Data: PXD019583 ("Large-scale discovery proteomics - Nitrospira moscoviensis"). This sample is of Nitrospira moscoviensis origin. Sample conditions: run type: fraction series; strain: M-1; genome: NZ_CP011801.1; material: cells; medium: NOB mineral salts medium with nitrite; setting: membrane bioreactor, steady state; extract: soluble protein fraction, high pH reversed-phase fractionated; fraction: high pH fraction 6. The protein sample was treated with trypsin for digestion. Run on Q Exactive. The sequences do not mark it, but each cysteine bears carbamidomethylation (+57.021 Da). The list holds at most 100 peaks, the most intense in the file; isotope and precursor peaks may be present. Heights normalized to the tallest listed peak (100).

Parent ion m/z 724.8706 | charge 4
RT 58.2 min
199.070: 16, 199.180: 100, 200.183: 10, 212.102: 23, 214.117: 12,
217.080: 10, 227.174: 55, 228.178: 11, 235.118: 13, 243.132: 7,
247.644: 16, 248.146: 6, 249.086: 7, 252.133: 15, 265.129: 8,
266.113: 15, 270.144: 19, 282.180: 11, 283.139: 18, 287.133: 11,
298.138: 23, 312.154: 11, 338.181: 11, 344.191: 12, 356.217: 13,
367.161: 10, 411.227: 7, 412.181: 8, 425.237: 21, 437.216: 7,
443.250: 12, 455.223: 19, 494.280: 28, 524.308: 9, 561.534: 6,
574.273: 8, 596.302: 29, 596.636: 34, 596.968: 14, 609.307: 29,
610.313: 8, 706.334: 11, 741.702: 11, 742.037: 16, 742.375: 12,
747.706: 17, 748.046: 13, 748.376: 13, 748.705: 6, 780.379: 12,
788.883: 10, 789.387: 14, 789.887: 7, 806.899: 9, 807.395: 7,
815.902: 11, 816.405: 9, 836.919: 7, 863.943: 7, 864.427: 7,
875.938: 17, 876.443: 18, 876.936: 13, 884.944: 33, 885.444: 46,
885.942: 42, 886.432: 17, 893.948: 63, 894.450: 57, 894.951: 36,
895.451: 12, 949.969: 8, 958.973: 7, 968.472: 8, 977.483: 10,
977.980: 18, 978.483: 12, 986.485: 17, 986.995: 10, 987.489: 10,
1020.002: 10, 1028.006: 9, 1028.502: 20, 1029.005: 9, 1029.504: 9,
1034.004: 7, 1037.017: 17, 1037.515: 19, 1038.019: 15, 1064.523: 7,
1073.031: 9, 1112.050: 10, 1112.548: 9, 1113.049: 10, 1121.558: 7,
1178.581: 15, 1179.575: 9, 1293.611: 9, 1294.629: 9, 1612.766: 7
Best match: LIESVNPATGQPIAAVRPCTPDDYRR
Posterior probability: 99%
Theoretical neutral mass: 2895.4661 Da
Matched intensity: 73%
Bond coverage: 10 of 25
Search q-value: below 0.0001
Species: Nitrospira moscoviensis
Measured neutral mass: 2895.453 Da
Peak identities: 494.28 y_3, 247.64 y_3(2+), 609.31 y_4, 788.88 y_13(2+), 893.95 y_15(2+), 596.30 y_15(3+), 986.49 y_17(2+), 1037.02 y_18(2+), 747.71 y_20(3+), 227.17 b_2, 356.22 b_3, 443.25 b_4, 780.38 y_13-NH3(2+), 836.92 y_14-NH3(2+), 884.94 y_15-H2O(2+), 885.44 y_15-NH3(2+), 977.48 y_17-H2O(2+), 977.98 y_17-NH3(2+), 1028.01 y_18-H2O(2+), 1028.50 y_18-NH3(2+), 1112.05 y_20-H2O(2+), 425.24 b_4-H2O, 524.31 b_5-H2O, 199.18 a_2, 199.07 internal-ES-H2O, 212.10 internal-NP, 214.12 internal-VN, 217.08 internal-ES, 243.13 internal-IE, 252.13 internal-PAT-H2O, 270.14 internal-PAT, 282.18 internal-PIA, 283.14 internal-NPA, 287.13 internal-TGQ, 455.22 internal-PATGQ, 200.18 a_2 isotope, 228.18 b_2 isotope, 248.15 y_3(2+) isotope, 596.64 y_15(3+) isotope, 596.97 y_15(3+) 2nd isotope, 610.31 y_4 isotope, 748.05 y_20(3+) isotope, 748.38 y_20(3+) 2nd isotope, 748.71 y_20(3+) 3rd isotope, 789.39 y_13(2+) isotope, 789.89 y_13(2+) 2nd isotope, 885.94 y_15-NH3(2+) isotope, 894.45 y_15(2+) isotope, 894.95 y_15(2+) 2nd isotope, 895.45 y_15(2+) 3rd isotope, 978.48 y_17-NH3(2+) isotope, 987.00 y_17(2+) isotope, 987.49 y_17(2+) 2nd isotope, 1029.01 y_18-NH3(2+) isotope, 1029.50 y_18-NH3(2+) 2nd isotope, 1037.52 y_18(2+) isotope, 1038.02 y_18(2+) 2nd isotope, 1112.55 y_20-H2O(2+) isotope, 1113.05 y_20-H2O(2+) 2nd isotope